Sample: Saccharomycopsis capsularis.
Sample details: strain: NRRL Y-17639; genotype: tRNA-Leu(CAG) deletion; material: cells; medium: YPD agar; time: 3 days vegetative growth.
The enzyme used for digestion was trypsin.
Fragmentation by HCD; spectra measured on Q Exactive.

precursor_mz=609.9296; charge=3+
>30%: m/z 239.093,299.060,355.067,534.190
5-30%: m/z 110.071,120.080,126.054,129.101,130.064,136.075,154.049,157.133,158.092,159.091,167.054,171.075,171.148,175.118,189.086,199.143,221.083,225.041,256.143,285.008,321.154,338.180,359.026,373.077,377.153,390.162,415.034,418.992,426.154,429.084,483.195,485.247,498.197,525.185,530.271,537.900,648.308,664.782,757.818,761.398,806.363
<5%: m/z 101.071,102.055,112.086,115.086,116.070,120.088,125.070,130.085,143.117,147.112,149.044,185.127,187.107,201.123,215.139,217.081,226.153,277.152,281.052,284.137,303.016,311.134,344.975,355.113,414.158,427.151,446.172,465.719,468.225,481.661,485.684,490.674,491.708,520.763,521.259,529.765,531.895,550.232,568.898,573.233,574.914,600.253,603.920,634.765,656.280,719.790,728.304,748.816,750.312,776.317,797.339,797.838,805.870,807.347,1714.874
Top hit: SEPWSVMPDLYFYR with a calcium ion in place of two protons (+37.947 Da) (unlocalised), probability 0.90
Source protein: Small ribosomal subunit protein uS2 (RPS0, A0AAV5QVG1)
Marked peaks: 102.055 = immonium E, 112.086 = immonium R-NH3, 120.080 = immonium F, 136.075 = immonium Y, 158.092 = y1-NH3, 159.091 = immonium W, 175.118 = y1, 189.086 = a2, 217.081 = b2, 321.154 = y2-NH3, 338.180 = y2, 468.225 = y3-NH3, 485.247 = y3, 537.900 = y12^3+, 603.920 = precursor-H2O^3+, 648.308 = y4, 664.782 = y10^2+, 748.816 = y11-H2O^2+, 757.818 = y11^2+, 761.398 = y5, 797.339 = y12-H2O^2+, 797.838 = y12-NH3^2+